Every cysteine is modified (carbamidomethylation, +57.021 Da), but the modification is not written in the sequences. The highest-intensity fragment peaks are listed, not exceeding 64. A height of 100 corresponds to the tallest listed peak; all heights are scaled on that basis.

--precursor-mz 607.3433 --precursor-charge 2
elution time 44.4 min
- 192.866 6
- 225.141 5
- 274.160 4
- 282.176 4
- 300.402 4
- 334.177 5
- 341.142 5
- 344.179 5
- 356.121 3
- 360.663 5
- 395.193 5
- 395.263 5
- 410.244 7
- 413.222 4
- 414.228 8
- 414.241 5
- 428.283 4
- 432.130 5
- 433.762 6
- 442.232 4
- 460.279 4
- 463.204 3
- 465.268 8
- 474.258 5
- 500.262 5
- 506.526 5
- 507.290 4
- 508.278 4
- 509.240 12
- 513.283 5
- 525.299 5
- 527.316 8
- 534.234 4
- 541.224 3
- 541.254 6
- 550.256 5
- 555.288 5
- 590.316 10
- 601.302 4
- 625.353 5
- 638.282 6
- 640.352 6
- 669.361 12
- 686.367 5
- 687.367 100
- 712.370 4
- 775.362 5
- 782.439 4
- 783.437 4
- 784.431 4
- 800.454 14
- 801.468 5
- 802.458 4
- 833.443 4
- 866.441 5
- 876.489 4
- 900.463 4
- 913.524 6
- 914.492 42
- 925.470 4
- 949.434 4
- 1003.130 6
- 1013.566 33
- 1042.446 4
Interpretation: SIVNLPSNLEK
Certainty: 99%
Other possibilities: -
Theoretical neutral mass: 1212.6714 Da | Error: +0.5 ppm | Share of listed intensity explained: 48% | Bonds covered: 5 of 10 | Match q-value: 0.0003 | Protein match: ATP-binding cassette sub-family E member 1 (ABCE1, P61221) | Residues: 71-81 | Measured neutral mass: 1212.672 Da | Order not fixed by the main ion series: S1-I2, S7-K11
Peak labels: b3-H2O at 282.176; b4 at 414.241; y9(2+) at 507.290; b5 at 527.316; y5 at 590.316; y6-H2O at 669.361; y6 at 687.367; y7-H2O at 782.439; y7-NH3 at 783.437; y7 at 800.454; y8 at 914.492; y9 at 1013.566

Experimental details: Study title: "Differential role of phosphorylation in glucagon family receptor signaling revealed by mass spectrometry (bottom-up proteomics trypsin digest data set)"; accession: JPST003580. This one is from Homo sapiens. Protease used: trypsin.